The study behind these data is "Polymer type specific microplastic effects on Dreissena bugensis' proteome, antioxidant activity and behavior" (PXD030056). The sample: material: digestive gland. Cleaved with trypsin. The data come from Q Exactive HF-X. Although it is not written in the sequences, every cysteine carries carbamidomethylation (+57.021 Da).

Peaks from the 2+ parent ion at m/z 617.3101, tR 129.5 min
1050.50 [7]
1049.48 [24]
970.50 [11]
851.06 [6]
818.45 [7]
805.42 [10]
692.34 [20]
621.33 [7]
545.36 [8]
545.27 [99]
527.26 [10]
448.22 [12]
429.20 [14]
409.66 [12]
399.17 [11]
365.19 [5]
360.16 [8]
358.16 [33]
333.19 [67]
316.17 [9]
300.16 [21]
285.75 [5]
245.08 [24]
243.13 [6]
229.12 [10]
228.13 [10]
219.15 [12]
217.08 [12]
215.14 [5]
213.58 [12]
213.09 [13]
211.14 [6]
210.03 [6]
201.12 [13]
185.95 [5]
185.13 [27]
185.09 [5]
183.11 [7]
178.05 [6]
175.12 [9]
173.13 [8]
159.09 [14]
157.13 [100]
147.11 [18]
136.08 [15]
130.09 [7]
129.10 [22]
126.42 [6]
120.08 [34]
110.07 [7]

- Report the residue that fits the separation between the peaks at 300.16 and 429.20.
  Gap of 129.04 observed, consistent with residue mass 129.04 for glutamate (E).

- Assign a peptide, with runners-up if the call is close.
  #1 ALDELFPDWK [very strong, 99%]

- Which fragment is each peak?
  157.13 [a2] | 545.27 [y4] | 333.19 [y2] | 120.08 [imm F] | 358.16 [internal LDE] | 185.13 [b2] | 245.08 [internal DE] | 1049.48 [y8] | 129.10 [y1-H2O] | 300.16 [b3] | 692.34 [y5] | 147.11 [y1] | 159.09 [imm W] | 429.20 [b4] | 213.09 [internal PD] | 201.12 [internal LD-CO] | 448.22 [y3] | 217.08 [internal DE-CO] | 399.17 [internal PDW] | 527.26 [y4-H2O] | 229.12 [internal LD] | 805.42 [y6] | 316.17 [y2-NH3] | 360.16 [internal FPD] | 130.09 [y1-NH3] | 243.13 [internal EL] | 185.09 [internal PD-CO] | 215.14 [internal EL-CO]